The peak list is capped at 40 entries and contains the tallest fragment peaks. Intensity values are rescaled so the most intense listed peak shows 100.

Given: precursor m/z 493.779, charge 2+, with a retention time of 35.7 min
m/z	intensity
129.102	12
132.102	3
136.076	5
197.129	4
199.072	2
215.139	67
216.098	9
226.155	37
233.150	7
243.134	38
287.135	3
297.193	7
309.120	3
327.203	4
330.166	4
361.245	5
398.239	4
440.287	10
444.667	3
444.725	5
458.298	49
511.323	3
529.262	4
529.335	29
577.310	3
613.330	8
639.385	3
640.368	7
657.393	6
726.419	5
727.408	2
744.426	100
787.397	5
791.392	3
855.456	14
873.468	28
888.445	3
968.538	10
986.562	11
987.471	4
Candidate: LESQAPKTI [0.99]
Elemental formula: C43H75N11O15
Theoretical neutral mass: 985.5444 Da
Share of listed intensity explained: 85%
Backbone bonds with an ion: 8 of 8
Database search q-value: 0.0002
Protein: Amine oxidase [copper-containing] 3 (AOC3, Q16853)
Position in protein: 417-425
Protein's organism: Homo sapiens
Residues whose order the peaks leave open: none
Peak annotations: 132.10 = y1 | 233.15 = y2 | 361.25 = y3 | 458.30 = y4 | 529.34 = y5 | 657.39 = y6 | 744.43 = y7 | 873.47 = y8 | 243.13 = b2 | 330.17 = b3 | 529.26 = b5 | 855.46 = b8 | 440.29 = y4-H2O | 511.32 = y5-H2O | 639.39 = y6-H2O | 640.37 = y6-NH3 | 726.42 = y7-H2O | 215.14 = a2 | 216.10 = internal SQ | 226.16 = internal PK | 287.14 = internal SQA | 297.19 = internal APK | 327.20 = internal PKT | 398.24 = internal APKT

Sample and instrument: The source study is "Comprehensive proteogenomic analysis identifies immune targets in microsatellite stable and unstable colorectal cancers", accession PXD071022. Sample source (organism): Homo sapiens. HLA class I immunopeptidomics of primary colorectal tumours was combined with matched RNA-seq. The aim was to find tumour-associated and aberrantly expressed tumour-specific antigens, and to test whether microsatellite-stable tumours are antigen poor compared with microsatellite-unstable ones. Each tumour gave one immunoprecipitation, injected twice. The sample: material: primary tumor tissue (large intestine); clinical group: mucinous adenocarcinoma; extract: HLA class I peptides (W6/32 immunoprecipitation). Measurement was carried out with no protease digestion. The experiment used Orbitrap Ascend as its mass spectrometer.